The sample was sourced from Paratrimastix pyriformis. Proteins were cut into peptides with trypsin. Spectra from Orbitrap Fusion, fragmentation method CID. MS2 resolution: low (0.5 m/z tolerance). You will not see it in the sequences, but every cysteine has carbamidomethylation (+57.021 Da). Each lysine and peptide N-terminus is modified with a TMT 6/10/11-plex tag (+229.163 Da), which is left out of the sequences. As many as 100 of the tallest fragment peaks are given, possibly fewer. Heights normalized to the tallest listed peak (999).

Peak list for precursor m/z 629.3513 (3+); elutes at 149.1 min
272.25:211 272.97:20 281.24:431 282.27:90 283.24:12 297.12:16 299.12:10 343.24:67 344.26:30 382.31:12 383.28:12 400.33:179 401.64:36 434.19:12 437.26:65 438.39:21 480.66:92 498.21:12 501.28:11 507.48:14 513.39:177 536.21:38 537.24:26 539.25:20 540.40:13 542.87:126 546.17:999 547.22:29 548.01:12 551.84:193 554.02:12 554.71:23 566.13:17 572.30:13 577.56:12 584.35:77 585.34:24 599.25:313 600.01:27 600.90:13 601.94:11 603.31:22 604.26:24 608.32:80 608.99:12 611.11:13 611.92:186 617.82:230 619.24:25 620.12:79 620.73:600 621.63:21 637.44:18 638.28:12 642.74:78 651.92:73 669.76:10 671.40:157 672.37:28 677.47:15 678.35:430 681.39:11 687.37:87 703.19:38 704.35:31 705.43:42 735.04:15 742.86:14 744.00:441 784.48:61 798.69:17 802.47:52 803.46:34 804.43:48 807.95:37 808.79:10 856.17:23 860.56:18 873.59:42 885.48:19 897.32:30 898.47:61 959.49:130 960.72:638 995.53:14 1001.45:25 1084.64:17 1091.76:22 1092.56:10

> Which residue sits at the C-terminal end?
That is arginine (R).

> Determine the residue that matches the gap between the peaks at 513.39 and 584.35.
The step is 70.96; alanine (A) has residue mass 71.04 and matches it.

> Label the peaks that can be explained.
ion	m/z
y2	272.25
y4	513.39
y5	584.35
y6	671.40
b6	802.47
b7	873.59
b9++	551.84
b10++	608.32
b11++	651.92
b12++	687.37
b14++	807.95
b10-H2O++	599.25
b12-H2O++	678.35
y3 or b2	400.33
y10++ or b9-H2O++	542.87
y14++ or b13++	744.00
y5 M+1	585.34
y6 M+1	672.37
b6 M+1	803.46

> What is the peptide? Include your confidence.
#1 AVGDMVAQTLSALQPR, confident